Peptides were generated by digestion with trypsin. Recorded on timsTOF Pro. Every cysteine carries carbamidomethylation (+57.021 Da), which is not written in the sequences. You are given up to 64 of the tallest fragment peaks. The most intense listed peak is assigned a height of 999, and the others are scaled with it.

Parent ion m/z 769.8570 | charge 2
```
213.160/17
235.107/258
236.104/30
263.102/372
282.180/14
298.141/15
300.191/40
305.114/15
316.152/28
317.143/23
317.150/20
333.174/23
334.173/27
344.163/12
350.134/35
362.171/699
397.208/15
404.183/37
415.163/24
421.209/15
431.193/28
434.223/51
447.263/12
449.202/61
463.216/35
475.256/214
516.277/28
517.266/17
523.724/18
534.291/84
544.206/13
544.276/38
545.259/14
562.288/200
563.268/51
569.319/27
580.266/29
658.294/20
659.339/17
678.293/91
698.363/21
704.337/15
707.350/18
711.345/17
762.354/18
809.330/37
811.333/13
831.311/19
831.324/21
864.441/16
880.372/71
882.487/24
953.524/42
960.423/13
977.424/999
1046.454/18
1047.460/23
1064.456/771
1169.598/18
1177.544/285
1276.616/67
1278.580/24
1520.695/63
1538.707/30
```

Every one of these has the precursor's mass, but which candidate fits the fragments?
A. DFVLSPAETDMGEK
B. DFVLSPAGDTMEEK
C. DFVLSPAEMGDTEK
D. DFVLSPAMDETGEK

DFVLSPAMDETGEK, labeled D. In terms of matched b and y ions, the counts are 12 for A, 11 for B, 11 for C and 15 for D.

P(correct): 0.99
Annotated peaks: 213.16 -> int. VL; 235.11 -> a2; 263.10 -> b2; 282.18 -> int. VLS-H2O; 300.19 -> int. VLS; 316.15 -> y3-NH3; 333.17 -> y3; 334.17 -> a3; 344.16 -> b3-H2O; 362.17 -> b3; 415.16 -> int. PAMD; 434.22 -> y4; 447.26 -> a4; 475.26 -> b4; 523.72 -> y10-H2O²⁺; 534.29 -> a5; 544.21 -> int. PAMDE; 544.28 -> b5-H2O; 545.26 -> y5-H2O; 562.29 -> b5; 563.27 -> y5; 580.27 -> y11-H2O²⁺; 659.34 -> b6; 678.29 -> y6; 809.33 -> y7; 880.37 -> y8; 977.42 -> y9; 1046.45 -> y10-H2O; 1047.46 -> y10-H2O iso1; 1064.46 -> y10; 1177.54 -> y11; 1276.62 -> y12; 1538.71 -> prec